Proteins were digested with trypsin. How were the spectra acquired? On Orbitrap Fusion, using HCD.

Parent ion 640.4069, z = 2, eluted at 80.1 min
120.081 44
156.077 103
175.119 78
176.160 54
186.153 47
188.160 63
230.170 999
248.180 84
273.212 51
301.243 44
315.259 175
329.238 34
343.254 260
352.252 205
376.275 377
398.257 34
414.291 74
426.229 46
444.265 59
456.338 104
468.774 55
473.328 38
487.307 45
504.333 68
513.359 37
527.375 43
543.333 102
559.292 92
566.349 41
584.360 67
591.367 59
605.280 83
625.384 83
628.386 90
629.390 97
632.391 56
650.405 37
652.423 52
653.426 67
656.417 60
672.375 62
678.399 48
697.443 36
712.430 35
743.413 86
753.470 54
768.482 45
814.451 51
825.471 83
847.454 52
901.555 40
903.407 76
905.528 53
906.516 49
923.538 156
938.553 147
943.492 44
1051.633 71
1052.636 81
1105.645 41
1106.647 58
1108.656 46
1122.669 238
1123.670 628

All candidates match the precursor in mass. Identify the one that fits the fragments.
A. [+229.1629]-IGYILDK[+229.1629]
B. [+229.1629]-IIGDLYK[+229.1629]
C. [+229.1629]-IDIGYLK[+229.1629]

Candidate B. Matches among the b and y ions: 2 for A, 6 for B and 4 for C.

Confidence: highly likely
Annotation: whole tag 230.170 | a1 315.259 | b1 343.254 | y1 376.275 | b2 456.338 | b3 513.359 | b4 628.386 | y3 652.423